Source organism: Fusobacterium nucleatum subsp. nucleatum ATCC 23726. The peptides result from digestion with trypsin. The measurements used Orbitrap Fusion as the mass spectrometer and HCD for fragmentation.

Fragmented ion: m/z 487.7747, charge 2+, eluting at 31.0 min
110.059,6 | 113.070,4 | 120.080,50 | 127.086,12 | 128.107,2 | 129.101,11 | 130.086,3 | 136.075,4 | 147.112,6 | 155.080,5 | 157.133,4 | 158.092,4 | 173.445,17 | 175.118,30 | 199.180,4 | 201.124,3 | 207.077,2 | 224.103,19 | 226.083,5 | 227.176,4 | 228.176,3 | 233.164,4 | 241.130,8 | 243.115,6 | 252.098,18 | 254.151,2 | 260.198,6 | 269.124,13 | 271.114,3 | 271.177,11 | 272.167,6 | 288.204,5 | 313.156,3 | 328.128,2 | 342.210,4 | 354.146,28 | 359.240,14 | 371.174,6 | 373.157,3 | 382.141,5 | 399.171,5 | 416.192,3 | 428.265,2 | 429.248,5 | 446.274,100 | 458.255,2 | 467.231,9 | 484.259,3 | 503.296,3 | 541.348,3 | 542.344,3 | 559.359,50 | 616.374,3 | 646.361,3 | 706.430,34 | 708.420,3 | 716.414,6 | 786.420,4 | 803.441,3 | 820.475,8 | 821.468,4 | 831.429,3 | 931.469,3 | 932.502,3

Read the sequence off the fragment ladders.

Converting the precursor at m/z 487.7747 (2+) to neutral mass gives 973.535 Da.

y series, C-terminal end first, starting from the mass of water plus a proton (19.018):
y1 175.118: +156.100 = R
y2 288.204: +113.086 = L/I
y3 359.240: +71.036 = A
y4 446.274: +87.034 = S
y5 559.359: +113.085 = L/I
y6 706.430: +147.071 = F
y7 820.475: +114.045 = N
What remains between the final y ion and the whole peptide (MH+)? 154.07 = a gap (could be G + P, in either order)

b fragments, read from the N-terminus, starting with one proton (1.007):
b(n) 155.080: +154.073 = a gap (could be G + P, in either order)
b(n) 269.124: +114.044 = N
b(n) 416.192: +147.068 = F

Reading, N- to C-terminus: (154.073 Da)NFLSALR (unresolved stretches are given as masses). L is written for L/I.

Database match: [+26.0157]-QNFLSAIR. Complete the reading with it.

- [+26.0157]-Q: calculated 154.074, observed 154.073
Total: 973.535 Da calculated, 973.535 Da from the precursor.

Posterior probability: 90%
Peak assignments: 175.118 is y1 | 288.204 is y2 | 359.240 is y3 | 446.274 is y4 | 559.359 is y5 | 706.430 is y6 | 820.475 is y7 | 155.080 is b1 | 269.124 is b2 | 416.192 is b3 | 158.092 is y1-NH3 | 271.177 is y2-NH3 | 342.210 is y3-NH3 | 428.265 is y4-H2O | 429.248 is y4-NH3 | 541.348 is y5-H2O | 803.441 is y7-NH3 | 252.098 is b2-NH3 | 399.171 is b3-NH3 | 127.086 is a1 | 241.130 is a2 | 201.124 is int(LS) | 120.080 is immonium F